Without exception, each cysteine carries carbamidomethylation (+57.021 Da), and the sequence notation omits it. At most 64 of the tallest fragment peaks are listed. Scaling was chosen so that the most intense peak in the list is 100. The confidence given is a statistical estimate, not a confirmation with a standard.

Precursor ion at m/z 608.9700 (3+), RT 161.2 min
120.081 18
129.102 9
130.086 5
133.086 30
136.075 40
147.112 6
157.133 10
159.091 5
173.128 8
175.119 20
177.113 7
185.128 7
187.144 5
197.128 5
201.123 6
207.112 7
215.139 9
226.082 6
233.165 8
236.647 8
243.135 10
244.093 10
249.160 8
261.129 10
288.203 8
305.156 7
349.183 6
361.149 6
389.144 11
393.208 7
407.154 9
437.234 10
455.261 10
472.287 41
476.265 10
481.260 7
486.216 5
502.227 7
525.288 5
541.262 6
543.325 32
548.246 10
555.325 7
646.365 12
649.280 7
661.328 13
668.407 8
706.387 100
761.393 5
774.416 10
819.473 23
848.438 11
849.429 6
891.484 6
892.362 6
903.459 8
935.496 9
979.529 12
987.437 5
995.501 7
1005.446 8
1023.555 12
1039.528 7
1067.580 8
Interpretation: ENYLEEN[+0.9840]LLYAPSLR (confidence 0.50) / ENYLEENLLYAPSLR isolated at M+1 (confidence 0.45)
The 1 Da shift has two readings: isotope or deamidation.
Species: Homo sapiens | Neutral mass: 1823.888 Da
Peak identities for the first candidate: 175.12 [y1], 288.20 [y2], 472.29 [y4], 236.65 [y4++], 543.33 [y5], 706.39 [y6], 819.47 [y7], 848.44 [y14++], 244.09 [b2], 407.15 [b3], 649.28 [b5], 455.26 [y4-NH3], 226.08 [b2-H2O], 389.14 [b3-H2O], 502.23 [b4-H2O], 173.13 [int. SL-CO], 201.12 [int. SL], 215.14 [int. LE-CO], 243.14 [int. LE], 136.08 [immonium Y]

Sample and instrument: Origin (species): Homo sapiens. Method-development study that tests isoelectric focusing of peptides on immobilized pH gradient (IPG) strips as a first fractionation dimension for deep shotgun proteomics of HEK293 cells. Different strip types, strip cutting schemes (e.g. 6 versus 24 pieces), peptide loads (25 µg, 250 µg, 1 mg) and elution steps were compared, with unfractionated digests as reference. Experimental condition: run type: fraction series; strain: HEK293; material: cells; dose: 250 µg peptide; fraction: 02. The enzyme used for digestion was trypsin. Spectra were acquired by HCD fragmentation.